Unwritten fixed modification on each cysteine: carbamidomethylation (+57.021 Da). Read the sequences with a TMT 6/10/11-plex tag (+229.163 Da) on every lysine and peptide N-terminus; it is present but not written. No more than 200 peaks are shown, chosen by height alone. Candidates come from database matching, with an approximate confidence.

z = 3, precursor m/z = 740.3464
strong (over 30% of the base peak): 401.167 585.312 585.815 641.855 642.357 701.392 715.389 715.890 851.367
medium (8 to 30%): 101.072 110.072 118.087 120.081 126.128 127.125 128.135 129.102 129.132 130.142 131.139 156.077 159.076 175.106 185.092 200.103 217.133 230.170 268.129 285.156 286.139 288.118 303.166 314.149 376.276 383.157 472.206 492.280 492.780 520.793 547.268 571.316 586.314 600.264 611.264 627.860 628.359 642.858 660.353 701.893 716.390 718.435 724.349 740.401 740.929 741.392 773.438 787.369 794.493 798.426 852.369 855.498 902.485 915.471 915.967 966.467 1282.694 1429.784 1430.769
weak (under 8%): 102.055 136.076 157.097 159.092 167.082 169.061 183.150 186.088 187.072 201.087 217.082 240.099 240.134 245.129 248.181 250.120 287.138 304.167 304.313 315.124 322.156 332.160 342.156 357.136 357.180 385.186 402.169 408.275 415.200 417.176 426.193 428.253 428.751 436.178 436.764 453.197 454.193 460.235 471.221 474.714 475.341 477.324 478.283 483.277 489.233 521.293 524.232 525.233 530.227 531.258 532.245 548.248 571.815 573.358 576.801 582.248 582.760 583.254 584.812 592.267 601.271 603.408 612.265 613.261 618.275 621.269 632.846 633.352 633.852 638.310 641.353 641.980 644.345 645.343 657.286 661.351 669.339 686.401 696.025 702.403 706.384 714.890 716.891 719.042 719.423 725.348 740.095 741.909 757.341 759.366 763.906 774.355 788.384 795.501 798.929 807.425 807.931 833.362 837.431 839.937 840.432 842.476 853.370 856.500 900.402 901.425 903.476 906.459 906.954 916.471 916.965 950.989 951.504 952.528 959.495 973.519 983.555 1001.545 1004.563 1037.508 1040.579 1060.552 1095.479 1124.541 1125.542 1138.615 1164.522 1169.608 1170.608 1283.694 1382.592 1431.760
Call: M[+15.9949]EDTEPFSAELLSAMM[+15.9949]R
Posterior probability: 45%
Other possibilities: M[+15.9949]EDTEPFSAELLSAM[+15.9949]MR (45%)
Localization is not certain.
Taxon: Rattus norvegicus
Annotation (first sequence): 322.156 is y2, 453.197 is y3, 524.232 is y4, 611.264 is y5, 724.349 is y6, 837.431 is y7, 966.467 is y8, 1037.508 is y9, 1124.541 is y10, 621.269 is b3, 851.367 is b5, 1095.479 is b7, 1382.592 is b10, 460.235 is y4-CH4SO, 547.268 is y5-CH4SO, 660.353 is y6-CH4SO, 773.438 is y7-CH4SO, 973.519 is y9-CH4SO, 1060.552 is y10-CH4SO, 787.369 is b5-CH4SO, 833.362 is b5-H2O, 1164.522 is b8-H2O, 102.055 is E immonium, 120.081 is F immonium, 230.170 is intact tag, 126.128 is tag reporter, 127.125 is tag reporter, 128.135 is tag reporter, 129.132 is tag reporter, 130.142 is tag reporter, 131.139 is tag reporter, 525.233 is y4 13C, 612.265 is y5 13C, 661.351 is y6-CH4SO 13C, 725.348 is y6 13C, 852.369 is b5 13C, 853.370 is b5 13C2, 1125.542 is y10 13C

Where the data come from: Taxonomy: Rattus norvegicus. Experimental condition: material: adenohypophysis; multiplexed conditions: negative control and GnRH (gonadorelin) treated. Peptides were produced with trypsin as the protease. Instrument = Q Exactive HF; fragmentation = HCD.